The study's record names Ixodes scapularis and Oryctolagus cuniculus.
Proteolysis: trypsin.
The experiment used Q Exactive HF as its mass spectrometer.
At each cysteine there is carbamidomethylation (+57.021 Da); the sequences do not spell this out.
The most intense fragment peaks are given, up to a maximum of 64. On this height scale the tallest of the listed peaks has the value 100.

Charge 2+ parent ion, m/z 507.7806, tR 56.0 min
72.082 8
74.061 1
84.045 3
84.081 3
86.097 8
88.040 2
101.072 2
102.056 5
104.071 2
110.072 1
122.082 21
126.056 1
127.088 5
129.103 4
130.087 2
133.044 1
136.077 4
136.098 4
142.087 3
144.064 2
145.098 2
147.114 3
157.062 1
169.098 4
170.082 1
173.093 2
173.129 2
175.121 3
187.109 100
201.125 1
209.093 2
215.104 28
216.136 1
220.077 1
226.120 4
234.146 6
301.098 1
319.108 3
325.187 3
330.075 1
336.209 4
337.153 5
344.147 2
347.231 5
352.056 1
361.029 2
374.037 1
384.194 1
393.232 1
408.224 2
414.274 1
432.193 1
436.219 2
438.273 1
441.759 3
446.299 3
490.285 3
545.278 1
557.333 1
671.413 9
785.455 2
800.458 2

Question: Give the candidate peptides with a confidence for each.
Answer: DVEPQVLSK, high, 99%

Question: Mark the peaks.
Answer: 187.109 = a2 | 215.104 = b2 | 671.413 = y6 | 72.082 = Imm-V | 86.097 = Imm-L/I | 234.146 = y2 | 102.056 = Imm-E | 347.231 = y3 | 336.209 = y6++ | 129.103 = y1-H2O | 226.120 = internal PQ | 84.081 = Imm-K-NH3 | 446.299 = y4 | 147.114 = y1 | 84.045 = Imm-E-H2O | 325.187 = internal PQV | 88.040 = a1 | 344.147 = b3 | 130.087 = y1-NH3 | 800.458 = y7 | 101.072 = Imm-Q | 173.129 = internal LS-CO | 201.125 = internal LS | 438.273 = internal PQVL | 216.136 = y2-H2O | 557.333 = y5-NH3
Another precursor seems to contribute: CSALLPPPGTKPTGK (3+), giving 319.108 = b3 | 432.193 = b4 | 545.278 = b5 | 785.455 = y8